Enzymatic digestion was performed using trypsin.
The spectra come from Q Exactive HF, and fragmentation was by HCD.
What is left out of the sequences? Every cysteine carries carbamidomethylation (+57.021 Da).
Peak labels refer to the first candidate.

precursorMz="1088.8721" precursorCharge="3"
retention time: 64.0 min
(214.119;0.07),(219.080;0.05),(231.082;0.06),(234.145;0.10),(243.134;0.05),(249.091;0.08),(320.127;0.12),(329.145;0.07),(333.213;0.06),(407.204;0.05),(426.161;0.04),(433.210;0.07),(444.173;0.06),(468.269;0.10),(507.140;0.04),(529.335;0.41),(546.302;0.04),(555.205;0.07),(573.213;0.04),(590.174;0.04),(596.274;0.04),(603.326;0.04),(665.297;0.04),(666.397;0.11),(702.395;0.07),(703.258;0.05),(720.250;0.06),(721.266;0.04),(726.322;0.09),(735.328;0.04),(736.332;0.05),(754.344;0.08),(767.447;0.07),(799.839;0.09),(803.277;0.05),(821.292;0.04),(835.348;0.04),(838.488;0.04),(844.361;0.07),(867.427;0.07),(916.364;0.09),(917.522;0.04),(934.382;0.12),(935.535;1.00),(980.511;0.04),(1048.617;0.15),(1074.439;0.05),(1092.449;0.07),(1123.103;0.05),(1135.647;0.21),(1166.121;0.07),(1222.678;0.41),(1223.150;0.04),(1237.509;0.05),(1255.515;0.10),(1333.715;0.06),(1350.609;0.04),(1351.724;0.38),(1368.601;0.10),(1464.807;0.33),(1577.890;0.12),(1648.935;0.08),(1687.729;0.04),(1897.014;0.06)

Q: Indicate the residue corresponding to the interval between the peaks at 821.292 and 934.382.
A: A difference of 113.090 is observed; it matches leucine or isoleucine (L/I), residue mass 113.084.

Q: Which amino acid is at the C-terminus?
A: K, that is, lysine.

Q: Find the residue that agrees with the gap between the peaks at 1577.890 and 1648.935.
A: Gap 71.045: alanine (A), residue mass 71.037.

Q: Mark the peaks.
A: y2 234.145 | y3 333.213 | y5 529.335 | y6 666.397 | y7 767.447 | y9 935.535 | y9²⁺ 468.269 | y10 1048.617 | y11 1135.647 | y12 1222.678 | y13 1351.724 | y14 1464.807 | y15 1577.890 | y16 1648.935 | y18 1897.014 | y22²⁺ 1166.121 | b3 214.119 | b4 329.145 | b5 444.173 | b6 573.213 | b7 720.250 | b8 821.292 | b9 934.382 | b11 1092.449 | b12 1255.515 | b13 1368.601 | b16 1687.729 | y9-H2O 917.522 | y12-NH3²⁺ 603.326 | y13-H2O 1333.715 | b5-H2O 426.161 | b6-H2O 555.205 | b9-H2O 916.364 | b11-H2O 1074.439 | b12-H2O 1237.509 | internal M(ox)A 219.080 | internal M(ox)T-H2O 231.082 | internal LE 243.134 | internal M(ox)T 249.091 | internal TM(ox)A 320.127 | internal PATH 407.204 | internal ITM(ox)A 433.210 | internal DDEM(ox) 507.140

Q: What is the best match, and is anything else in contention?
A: GGVDDEM(ox)TLSAYITM(ox)ALLESSLPATHPVVSK [0.99]

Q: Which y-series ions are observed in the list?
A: y2, y3, y5, y6, y7, y9, y10, y11, y12, y13, y14, y15, y16, y18 and y22.

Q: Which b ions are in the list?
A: b3, b4, b5, b6, b7, b8, b9, b11, b12, b13 and b16.

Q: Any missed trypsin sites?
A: No missed cleavages.